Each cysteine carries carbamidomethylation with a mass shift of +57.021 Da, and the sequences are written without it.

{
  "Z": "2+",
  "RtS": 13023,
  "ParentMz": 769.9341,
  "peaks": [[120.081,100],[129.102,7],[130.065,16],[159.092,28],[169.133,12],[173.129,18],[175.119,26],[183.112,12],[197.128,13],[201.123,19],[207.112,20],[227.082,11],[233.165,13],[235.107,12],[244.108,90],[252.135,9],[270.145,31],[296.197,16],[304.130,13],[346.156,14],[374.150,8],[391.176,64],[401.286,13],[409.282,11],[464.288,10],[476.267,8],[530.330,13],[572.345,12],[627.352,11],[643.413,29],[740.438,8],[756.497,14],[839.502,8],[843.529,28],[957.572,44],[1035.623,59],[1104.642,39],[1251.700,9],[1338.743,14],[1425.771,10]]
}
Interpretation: WGFIPVVLYLGFK
Probability: 90%
Modified residues: none
Chemical formula: C81H115N15O15
Calculated monoisotopic mass: 1537.8697 Da
Cleavages seen: 7 of 12
Peak identities: 120.081 [imm F], 129.102 [y1-H2O], 159.092 [imm W], 169.133 [internal PV-CO], 197.128 [internal PV], 244.108 [b2], 296.197 [internal PVV], 391.176 [b3], 409.282 [internal IPVV], 464.288 [y4], 572.345 [internal PVVLY], 627.352 [y5], 740.438 [y6], 839.502 [y7], 1035.623 [y9]

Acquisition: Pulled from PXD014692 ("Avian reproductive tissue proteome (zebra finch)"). The sample derives from Taeniopygia guttata. Recorded for this sample: run type: fraction series; extract: RIPA buffer protein extract, SDS-PAGE in-gel tryptic digest. The digest was prepared with trypsin. These are HCD spectra acquired on Q Exactive.